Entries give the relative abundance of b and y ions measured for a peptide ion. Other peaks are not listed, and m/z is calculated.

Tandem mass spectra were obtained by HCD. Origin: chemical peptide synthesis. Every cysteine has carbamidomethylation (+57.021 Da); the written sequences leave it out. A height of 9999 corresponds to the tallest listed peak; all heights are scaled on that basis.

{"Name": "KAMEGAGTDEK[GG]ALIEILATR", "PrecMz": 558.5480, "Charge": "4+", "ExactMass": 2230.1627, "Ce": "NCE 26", "masses": [175.119, 230.648, 276.167, 287.190, 331.180, 347.204, 460.222, 460.288, 573.372, 588.281, 645.302, 652.301, 702.414, 708.843, 765.385, 815.499, 829.906, 861.377, 886.448, 990.420], "heights": [600, 1300, 1899, 1000, 600, 9398, 1000, 9999, 6601, 1600, 600, 1999, 5297, 7201, 3899, 1000, 7699, 1100, 3200, 1400], "annotation": ["y1+", "y4++", "y2+", "y5++", "b3+", "y3+", "b4+", "y4+", "y5+", "b6+", "b7+", "b12++", "y6+", "b13++", "b14++", "y7+", "b15++", "b9+", "b16++", "b10+"]}

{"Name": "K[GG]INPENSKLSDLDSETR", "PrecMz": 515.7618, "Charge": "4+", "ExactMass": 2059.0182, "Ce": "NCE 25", "masses": [175.119, 235.640, 246.624, 276.167, 284.166, 304.138, 348.687, 356.229, 360.680, 405.209, 405.709, 470.272, 492.241, 530.925, 567.325, 569.814, 582.299, 607.268, 613.330, 625.815, 670.844, 682.836, 696.367, 720.352, 727.386, 784.899, 795.884, 810.410, 922.411, 1035.495], "heights": [600, 200, 1400, 2700, 200, 800, 700, 1999, 200, 2700, 300, 5600, 8700, 2199, 1600, 500, 400, 7099, 600, 700, 9999, 5000, 700, 800, 1899, 1899, 1400, 400, 700, 500], "annotation": ["y1+", "b3++", "y4++", "y2+", "b4++", "y5++", "b5++", "b2+", "y6++", "y3+", "b6++", "b3+", "y4+", "y14+++", "b4+", "b9++", "y10++", "y5+", "b10++", "y11++", "b11++", "y12++", "b5+", "y6+", "b12++", "b13++", "y14++", "b6+", "y8+", "y9+"]}

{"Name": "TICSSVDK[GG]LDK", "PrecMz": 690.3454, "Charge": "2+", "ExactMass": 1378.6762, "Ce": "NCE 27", "masses": [147.113, 215.139, 262.140, 375.170, 375.224, 583.280, 617.362, 639.822, 732.389, 763.329, 831.457, 918.489, 1005.521, 1118.551, 1165.552, 1233.578], "heights": [400, 2600, 600, 1200, 400, 8197, 1100, 600, 1800, 100, 1300, 2800, 5000, 200, 9999, 200], "annotation": ["y1+", "b2+", "y2+", "b3+", "y3+", "y9++", "y4+", "y10++", "y5+", "b7+", "y6+", "y7+", "y8+", "b9+", "y9+", "b10+"]}

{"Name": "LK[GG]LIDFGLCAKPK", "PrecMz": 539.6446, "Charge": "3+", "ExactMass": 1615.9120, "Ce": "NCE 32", "masses": [147.113, 244.166, 302.168, 349.216, 356.229, 358.710, 372.261, 387.221, 422.750, 443.298, 451.261, 460.755, 469.313, 518.268, 574.810, 582.397, 603.328, 631.352, 697.424, 716.412, 752.421, 773.434, 844.493, 901.514, 920.502, 1014.598, 1035.529, 1148.613, 1245.666], "heights": [600, 3999, 1899, 500, 1800, 1100, 1200, 1000, 300, 2600, 200, 1999, 1899, 700, 600, 800, 9999, 1600, 3701, 2199, 900, 3601, 800, 4599, 800, 600, 1500, 400, 200], "annotation": ["y1+", "y2+", "y5++", "b5++", "b2+", "y6++", "y3+", "y7++", "b6++", "y4+", "b7++", "y8++", "b3+", "y9++", "y10++", "b4+", "y5+", "y11++", "b5+", "y6+", "y12++", "y7+", "b6+", "b7+", "y8+", "b8+", "y9+", "y10+", "b10+"]}

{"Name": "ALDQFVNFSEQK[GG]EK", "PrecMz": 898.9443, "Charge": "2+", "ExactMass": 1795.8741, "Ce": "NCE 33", "masses": [147.113, 185.128, 276.155, 300.155, 428.214, 518.293, 575.282, 646.352, 674.351, 775.394, 862.427, 863.426, 935.462, 1009.495, 1123.538, 1222.606, 1369.675, 1497.733], "heights": [700, 4099, 400, 2900, 1999, 4199, 2099, 2500, 500, 1999, 6401, 1600, 300, 5000, 9999, 6401, 3401, 200], "annotation": ["y1+", "b2+", "y2+", "b3+", "b4+", "y3+", "b5+", "y4+", "b6+", "y5+", "y6+", "y13++", "b8+", "y7+", "y8+", "y9+", "y10+", "y11+"]}

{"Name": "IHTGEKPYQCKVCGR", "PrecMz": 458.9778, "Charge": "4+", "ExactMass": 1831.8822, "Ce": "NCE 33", "masses": [175.119, 196.589, 232.140, 246.123, 251.150, 310.171, 352.198, 389.851, 390.186, 392.171, 409.219, 432.550, 454.215, 475.564, 491.239, 494.571, 528.254, 535.747, 538.262, 573.940, 584.273, 619.334, 648.321, 666.357, 712.842, 741.353, 779.365, 791.877, 907.424, 1070.487, 1167.540], "heights": [600, 100, 1100, 400, 6699, 400, 600, 3601, 3200, 7001, 200, 500, 1000, 100, 5898, 1500, 5097, 3701, 700, 1200, 9999, 1999, 1800, 200, 300, 1200, 2800, 600, 1300, 500, 900], "annotation": ["y1+", "y3++", "y2+", "y4++", "b2+", "y5++", "b3+", "y9+++", "y6++", "y3+", "b4+", "y10+++", "y7++", "y11+++", "y4+", "y12+++", "y13+++", "y8++", "b5+", "y14+++", "y9++", "y5+", "y10++", "b6+", "y11++", "y12++", "y6+", "y13++", "y7+", "y8+", "y9+"]}

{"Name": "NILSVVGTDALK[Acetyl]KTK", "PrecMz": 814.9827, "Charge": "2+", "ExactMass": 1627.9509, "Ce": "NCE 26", "masses": [147.113, 228.134, 248.160, 341.218, 376.255, 428.250, 502.293, 527.319, 546.361, 551.827, 601.361, 626.387, 644.877, 659.445, 701.419, 730.482, 757.961, 845.509, 899.483, 946.557, 1003.578, 1083.604, 1102.647, 1201.715, 1253.710, 1288.747, 1401.831, 1482.853], "heights": [700, 6201, 900, 3798, 1100, 1800, 100, 800, 800, 600, 500, 1300, 2199, 400, 6801, 1300, 700, 1100, 200, 1500, 9999, 200, 8398, 2600, 200, 5400, 2400, 200], "annotation": ["y1+", "b2+", "y2+", "b3+", "y3+", "b4+", "y9++", "b5+", "y4+", "y10++", "y11++", "b6+", "y12++", "y5+", "y13++", "y6+", "y14++", "y7+", "b9+", "y8+", "y9+", "b11+", "y10+", "y11+", "b12+", "y12+", "y13+", "b14+"]}

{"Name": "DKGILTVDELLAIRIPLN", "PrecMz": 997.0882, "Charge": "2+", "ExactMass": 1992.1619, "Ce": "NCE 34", "masses": [133.061, 244.129, 246.145, 301.151, 343.198, 414.235, 456.282, 527.319, 599.340, 612.383, 628.366, 683.409, 725.467, 727.435, 769.451, 796.504, 825.993, 842.462, 875.527, 909.588, 931.062, 939.575, 971.504, 1022.672, 1084.589, 1151.715, 1197.672, 1266.742, 1268.710, 1365.810, 1466.858, 1579.942], "heights": [900, 7099, 900, 8500, 6498, 9999, 1600, 4799, 200, 6801, 2199, 300, 3798, 2400, 1400, 7699, 800, 1400, 200, 4699, 400, 500, 800, 3401, 900, 4699, 300, 6899, 1500, 3701, 3501, 800], "annotation": ["y1+", "b2+", "y2+", "b3+", "y3+", "b4+", "y4+", "b5+", "b11++", "y5+", "b6+", "y12++", "y6+", "b7+", "b14++", "y7+", "b15++", "b8+", "y16++", "y8+", "b17++", "y17++", "b9+", "y9+", "b10+", "y10+", "b11+", "y11+", "b12+", "y12+", "y13+", "y14+"]}

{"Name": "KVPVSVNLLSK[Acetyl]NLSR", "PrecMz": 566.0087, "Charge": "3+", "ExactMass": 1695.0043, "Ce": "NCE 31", "masses": [175.119, 228.171, 262.151, 330.195, 362.721, 373.711, 375.235, 419.263, 430.253, 489.278, 511.324, 519.321, 659.383, 724.435, 734.928, 746.416, 837.519, 859.500, 950.603, 972.584, 1037.635, 1086.627, 1272.727], "heights": [500, 600, 800, 200, 600, 500, 400, 400, 400, 1999, 400, 100, 1899, 3798, 200, 9999, 2900, 3300, 200, 600, 200, 600, 400], "annotation": ["y1+", "b2+", "y2+", "y5++", "b7++", "y6++", "y3+", "b8++", "y7++", "y4+", "b5+", "b10++", "y5+", "b7+", "y13++", "y6+", "b8+", "y7+", "b9+", "y8+", "b10+", "y9+", "y11+"]}

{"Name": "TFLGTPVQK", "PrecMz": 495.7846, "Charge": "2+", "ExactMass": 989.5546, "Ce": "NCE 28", "masses": [147.113, 249.123, 275.171, 362.207, 445.261, 471.293, 572.340, 629.362, 742.446, 889.514], "heights": [1000, 5200, 500, 400, 100, 2500, 700, 5600, 9999, 300], "annotation": ["y1+", "b2+", "y2+", "b3+", "y8++", "y4+", "y5+", "y6+", "y7+", "y8+"]}

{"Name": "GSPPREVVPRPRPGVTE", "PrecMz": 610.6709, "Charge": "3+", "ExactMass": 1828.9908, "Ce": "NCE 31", "masses": [145.061, 148.060, 249.108, 362.193, 411.727, 495.267, 502.251, 504.783, 538.304, 603.851, 624.310, 664.881, 668.373, 723.378, 755.405, 822.447], "heights": [1269, 4284, 4284, 476, 635, 952, 1587, 1269, 4443, 9999, 3491, 2063, 952, 1111, 3967, 2063], "annotation": ["b2+", "y1+", "y2+", "b7++", "b8++", "b5+", "y5+", "y9++", "b10++", "y11++", "b6+", "b12++", "y12++", "b7+", "y7+", "b8+"]}

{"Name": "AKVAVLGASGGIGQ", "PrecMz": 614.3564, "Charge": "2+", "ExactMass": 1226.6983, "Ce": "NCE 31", "masses": [147.076, 200.139, 204.098, 299.208, 317.182, 370.245, 374.203, 431.225, 456.269, 469.313, 518.257, 582.397, 589.294, 639.419, 646.315, 710.456, 759.400, 797.488, 854.509, 911.531, 1024.615, 1081.636], "heights": [5097, 1400, 9999, 1000, 700, 700, 400, 600, 200, 1700, 1000, 2099, 400, 700, 1500, 1200, 1200, 800, 600, 3999, 3100, 1500], "annotation": ["y1+", "b2+", "y2+", "b3+", "y3+", "b4+", "y4+", "y5+", "b11++", "b5+", "y6+", "b6+", "y7+", "b7+", "y8+", "b8+", "y9+", "b9+", "b10+", "b11+", "b12+", "b13+"]}

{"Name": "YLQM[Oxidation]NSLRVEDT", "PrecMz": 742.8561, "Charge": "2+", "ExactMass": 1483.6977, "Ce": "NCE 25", "masses": [120.066, 235.092, 277.155, 364.135, 405.213, 463.203, 511.758, 552.249, 561.292, 604.782, 619.305, 625.814, 661.324, 666.292, 683.327, 732.389, 753.324, 819.421, 866.408, 933.464, 1022.509, 1080.499, 1121.577, 1208.558, 1250.620, 1321.642, 1365.647], "heights": [779, 2077, 3635, 1039, 3117, 1169, 1169, 1428, 1299, 9999, 4934, 4934, 2986, 1039, 7011, 2337, 519, 3247, 649, 4416, 2337, 6103, 2077, 4804, 1039, 519, 130], "annotation": ["y1+", "y2+", "b2+", "y3+", "b3+", "y4+", "b8++", "b4+", "b9++", "y10++", "y5+", "b10++", "y11++", "b5+", "b11++", "y6+", "b6+", "y7+", "b7+", "y8+", "b8+", "y9+", "b9+", "y10+", "b10+", "y11+", "b11+"]}